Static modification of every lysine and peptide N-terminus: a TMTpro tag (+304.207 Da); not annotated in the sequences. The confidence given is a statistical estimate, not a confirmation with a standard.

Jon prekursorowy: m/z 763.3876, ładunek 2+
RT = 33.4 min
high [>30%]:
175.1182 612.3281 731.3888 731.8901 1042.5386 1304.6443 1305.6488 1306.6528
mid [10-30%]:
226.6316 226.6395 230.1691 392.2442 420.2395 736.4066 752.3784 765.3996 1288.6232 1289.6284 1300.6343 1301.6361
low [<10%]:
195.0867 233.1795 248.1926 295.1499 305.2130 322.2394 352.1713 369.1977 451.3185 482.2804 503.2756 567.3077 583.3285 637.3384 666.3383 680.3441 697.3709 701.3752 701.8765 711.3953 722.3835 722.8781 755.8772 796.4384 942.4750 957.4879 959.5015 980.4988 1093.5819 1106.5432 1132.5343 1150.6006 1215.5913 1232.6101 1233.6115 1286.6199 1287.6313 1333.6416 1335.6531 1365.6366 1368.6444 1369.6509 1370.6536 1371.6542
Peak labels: y1 +R (175.1182), y3 +GH (369.1977), y4 +I (482.2804), y5 +T (583.3285), y6 +N (697.3709), y7 +V (796.4384), y8 +Y (959.5015), y9 +M[+15.9949] (1106.5432), b1 +D (420.2395), y2-NH3 (295.1499), y3-NH3 (352.1713), y6-NH3 (680.3441), y8-NH3 (942.4750), y9-CH4SO (1042.5386), b2-CH4SO (503.2756), b3-CH4SO (666.3383), b6-CH4SO (980.4988), b7-CH4SO (1093.5819), b8-CH4SO (1150.6006), b9-H2O (1333.6416), a1 (392.2442), precursor-CH4SO 2+ (731.3888), tag ion (305.2130), precursor-CH4SO 2+ 13C (731.8901)
Best hit: DM[+15.9949]YVNTIGHR
Probability: 99%
Modifications: oxidation on M2
Monoisotopic mass: 1524.7680 Da
Precursor error: -4.8 ppm
Explained intensity: 44%
Protein match: Enoyl-CoA delta isomerase 1, mitochondrial (Eci1, P42125)
Protein positions: 178-187
Species: Mus musculus
Precursor neutral mass: 1524.761 Da
Residues whose order the peaks leave open: G8-H9

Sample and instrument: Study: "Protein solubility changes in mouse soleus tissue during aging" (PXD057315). Sample origin: Mus musculus. The study examines how protein solubility changes in mouse soleus muscle during aging, profiling soluble and insoluble (insolubilome) protein fractions. Samples were multiplexed with 18-plex TMT, so each run holds a mix of conditions; the runs are basic pH reverse phase fractions of one TMT mix. Recorded for this sample: run type: fraction series; material: soleus muscle; fraction: 54. Proteins were digested with trypsin. The instrument in this experiment was Orbitrap Exploris 480; ions were fragmented by HCD.